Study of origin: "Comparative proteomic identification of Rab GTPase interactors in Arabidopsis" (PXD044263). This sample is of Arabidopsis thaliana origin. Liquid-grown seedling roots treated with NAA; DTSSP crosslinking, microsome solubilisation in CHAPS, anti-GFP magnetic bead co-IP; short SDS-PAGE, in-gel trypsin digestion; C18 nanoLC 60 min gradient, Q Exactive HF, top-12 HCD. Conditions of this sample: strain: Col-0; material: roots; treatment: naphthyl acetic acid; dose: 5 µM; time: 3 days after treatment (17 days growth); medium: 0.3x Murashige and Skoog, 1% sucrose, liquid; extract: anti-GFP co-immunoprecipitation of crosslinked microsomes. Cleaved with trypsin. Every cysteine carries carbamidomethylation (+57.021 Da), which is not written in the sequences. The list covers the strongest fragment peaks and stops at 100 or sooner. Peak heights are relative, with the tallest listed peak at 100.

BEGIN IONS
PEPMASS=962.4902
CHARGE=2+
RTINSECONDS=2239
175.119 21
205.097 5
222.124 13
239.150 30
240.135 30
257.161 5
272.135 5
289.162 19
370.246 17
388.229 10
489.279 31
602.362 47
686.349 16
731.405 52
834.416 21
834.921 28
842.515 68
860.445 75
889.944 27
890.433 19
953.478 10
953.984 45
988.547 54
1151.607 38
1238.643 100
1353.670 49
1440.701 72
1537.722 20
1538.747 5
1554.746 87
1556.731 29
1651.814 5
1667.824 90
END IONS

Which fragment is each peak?
175.119 y1, 239.150 b2-18, 240.135 b2-17, 257.161 b2, 272.135 y2-17, 289.162 y2, 370.246 b3, 388.229 y3, 489.279 y4, 602.362 y5, 686.349 b6, 731.405 y6, 834.416 y14(2+), 834.921 y14(2+) M+1, 860.445 y7, 953.478 precursor-18(2+), 953.984 precursor-17(2+), 988.547 y8, 1151.607 y9, 1238.643 y10, 1353.670 y11, 1440.701 y12, 1537.722 y13-17, 1554.746 y13, 1667.824 y14

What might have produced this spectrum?
- KQLNSDSYKEELTVNR	0.99

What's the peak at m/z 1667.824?
Peak at m/z 1667.824, assigned y14: the last 14 residues (LNSDSYKEELTVNR), charge 1+.

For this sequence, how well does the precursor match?
The m/z calculates to 962.4922, so the error is -2.0 ppm.

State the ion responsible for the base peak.
Peak at m/z 1238.643, assigned y10: the last 10 residues (SYKEELTVNR), charge 1+.

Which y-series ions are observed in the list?
y1, y2, y3, y4, y5, y6, y7, y8, y9, y10, y11, y12, y13 and y14.